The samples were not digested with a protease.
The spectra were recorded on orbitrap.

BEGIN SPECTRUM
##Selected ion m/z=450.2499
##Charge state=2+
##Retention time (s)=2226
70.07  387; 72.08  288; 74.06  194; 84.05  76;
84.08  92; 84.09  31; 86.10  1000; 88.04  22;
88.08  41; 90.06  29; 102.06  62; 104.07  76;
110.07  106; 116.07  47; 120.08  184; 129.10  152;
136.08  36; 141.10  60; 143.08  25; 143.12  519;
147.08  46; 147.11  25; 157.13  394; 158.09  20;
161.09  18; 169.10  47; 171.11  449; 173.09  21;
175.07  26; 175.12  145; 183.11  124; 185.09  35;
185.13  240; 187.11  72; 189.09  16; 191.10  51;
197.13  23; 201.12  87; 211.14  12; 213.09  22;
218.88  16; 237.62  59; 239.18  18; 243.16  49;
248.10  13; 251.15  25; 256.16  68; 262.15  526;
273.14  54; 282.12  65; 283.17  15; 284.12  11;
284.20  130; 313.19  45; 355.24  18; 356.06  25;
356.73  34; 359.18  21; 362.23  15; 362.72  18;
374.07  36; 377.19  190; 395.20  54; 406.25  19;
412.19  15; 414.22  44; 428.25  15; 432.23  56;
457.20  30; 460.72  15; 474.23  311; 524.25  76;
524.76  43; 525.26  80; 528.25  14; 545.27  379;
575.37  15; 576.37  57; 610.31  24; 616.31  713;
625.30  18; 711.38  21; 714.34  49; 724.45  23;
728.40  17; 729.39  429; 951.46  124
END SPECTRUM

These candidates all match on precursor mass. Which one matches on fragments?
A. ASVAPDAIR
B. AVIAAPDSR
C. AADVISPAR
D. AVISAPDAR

B fits best. Tally of matched b and y ions: 1 for A, 11 for B, 2 for C and 5 for D.

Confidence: good
Assigned peaks:
m/z 70.07: Imm-P
m/z 72.08: Imm-V
m/z 86.10: Imm-L/I
m/z 88.04: Imm-D
m/z 141.10: int. AP-28
m/z 143.08: int. AA
m/z 143.12: a2
m/z 157.13: int. IA-28
m/z 158.09: y1-17
m/z 169.10: int. AP
m/z 171.11: b2
m/z 175.12: y1
m/z 185.09: int. PD-28
m/z 185.13: int. IA
m/z 213.09: int. PD
m/z 237.62: y4^2
m/z 262.15: y2
m/z 273.14: y5^2
m/z 284.20: b3
m/z 355.24: b4
m/z 457.20: y4-17
m/z 474.23: y4
m/z 545.27: y5
m/z 616.31: y6
m/z 711.38: y7-18
m/z 729.39: y7